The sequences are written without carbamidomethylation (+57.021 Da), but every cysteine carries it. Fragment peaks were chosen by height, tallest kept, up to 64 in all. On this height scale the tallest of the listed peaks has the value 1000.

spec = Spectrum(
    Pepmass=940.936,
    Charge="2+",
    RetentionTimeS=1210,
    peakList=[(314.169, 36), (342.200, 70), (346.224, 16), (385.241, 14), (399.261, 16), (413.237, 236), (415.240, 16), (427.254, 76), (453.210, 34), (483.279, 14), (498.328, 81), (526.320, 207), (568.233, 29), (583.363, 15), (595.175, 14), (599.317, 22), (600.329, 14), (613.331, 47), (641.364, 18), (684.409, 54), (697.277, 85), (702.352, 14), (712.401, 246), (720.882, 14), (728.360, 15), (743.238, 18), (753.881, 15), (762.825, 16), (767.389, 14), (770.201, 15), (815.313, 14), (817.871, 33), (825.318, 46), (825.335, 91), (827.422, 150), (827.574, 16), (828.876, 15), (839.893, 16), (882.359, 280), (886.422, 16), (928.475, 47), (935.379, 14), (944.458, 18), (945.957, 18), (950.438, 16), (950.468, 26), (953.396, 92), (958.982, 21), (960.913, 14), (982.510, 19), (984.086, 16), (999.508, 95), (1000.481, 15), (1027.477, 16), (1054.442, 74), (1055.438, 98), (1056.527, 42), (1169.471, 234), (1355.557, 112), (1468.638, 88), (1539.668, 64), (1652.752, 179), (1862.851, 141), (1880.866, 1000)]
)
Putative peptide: VELALWDTAGQEDYDR
Chance of being right: 99%
Modified residues: none
Explained intensity: 84%
Backbone bonds with an ion: 12 of 15
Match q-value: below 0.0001
Residues the ladder does not order: V1-E2, Y14-R16
Assigned peaks: 314.169 ELA internal | 342.200 b(3) | 385.241 a(4) | 413.237 b(4) | 427.254 ELAL internal | 453.210 y(3) | 498.328 a(5) | 526.320 b(5) | 568.233 y(4) | 684.409 a(6) | 697.277 y(5) | 712.401 b(6) | 817.871 y(14)-H2O 2+ | 825.335 y(6) | 827.422 b(7) | 882.359 y(7) | 928.475 b(8) | 935.379 y(8)-H2O | 953.396 y(8) | 999.508 b(9) | 1054.442 y(9) | 1055.438 y(9) iso1 | 1056.527 b(10) | 1169.471 y(10) | 1355.557 y(11) | 1468.638 y(12) | 1539.668 y(13) | 1652.752 y(14) | 1880.866 prec

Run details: Derived from Saccharomyces cerevisiae. Vacuoles were isolated from wild-type and vps35 deletion Saccharomyces cerevisiae grown to stationary phase and analysed by label-free proteomics. The aim was to identify retromer cargoes that accumulate in vacuoles when the retromer subunit Vps35 is missing. Conditions of this sample: strain: BY4741; material: isolated vacuoles; genotype: wild type; time: stationary phase. Protease for the digest: trypsin. The mass spectrometer was timsTOF Pro.